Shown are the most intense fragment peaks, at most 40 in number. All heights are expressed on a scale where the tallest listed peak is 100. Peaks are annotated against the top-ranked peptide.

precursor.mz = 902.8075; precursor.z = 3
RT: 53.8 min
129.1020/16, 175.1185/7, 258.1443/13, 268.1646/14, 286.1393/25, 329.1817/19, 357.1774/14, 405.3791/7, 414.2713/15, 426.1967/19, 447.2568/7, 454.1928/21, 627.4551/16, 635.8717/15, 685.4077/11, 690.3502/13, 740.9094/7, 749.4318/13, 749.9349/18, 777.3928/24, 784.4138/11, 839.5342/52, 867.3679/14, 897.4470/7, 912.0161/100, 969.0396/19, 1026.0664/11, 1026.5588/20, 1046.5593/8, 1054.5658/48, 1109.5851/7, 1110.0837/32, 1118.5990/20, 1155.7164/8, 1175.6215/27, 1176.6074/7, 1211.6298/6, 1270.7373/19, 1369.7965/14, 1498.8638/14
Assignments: 175.1185: y1+ +R, 627.4551: y5+, 839.5342: y7+ +PD, 1155.7164: y10+ +TSK, 1270.7373: y11+ +D, 635.8717: y11++, 1369.7965: y12+ +V, 685.4077: y12++, 749.4318: y13++ +Q, 912.0161: y16++ +PEV, 969.0396: y17++ +N, 1026.0664: y18++ +N, 1054.5658: y19++ +G, 1118.5990: y20++ +Q, 1175.6215: y21++ +N, 286.1393: b3+ +N[+0.9840]GL, 357.1774: b4+ +A, 1109.5851: y20-H2O++, 1110.0837: y20-NH3++, 454.1928: b5-NH3+, 258.1443: a3+, 329.1817: a4+, 749.9349: y13++ isotope
Peptide: N[+0.9840]GLANQGNNPEVQVDTSKPDILILR (confidence 0.99)
PTMs: deamidation on N1; Chemical formula: C115H192N34O41; Monoisotopic mass: 2705.3984 Da; Error: +0.8 ppm; Bond coverage: 14 of 24; Protein: Glypican-4 (GPC4, O75487); Location: 439-463; Order not fixed by the main ion series: N1-L3, P10-V12, T16-K18, P19-D20

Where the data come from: Sample: Homo sapiens. Peptides were fragmented with HCD.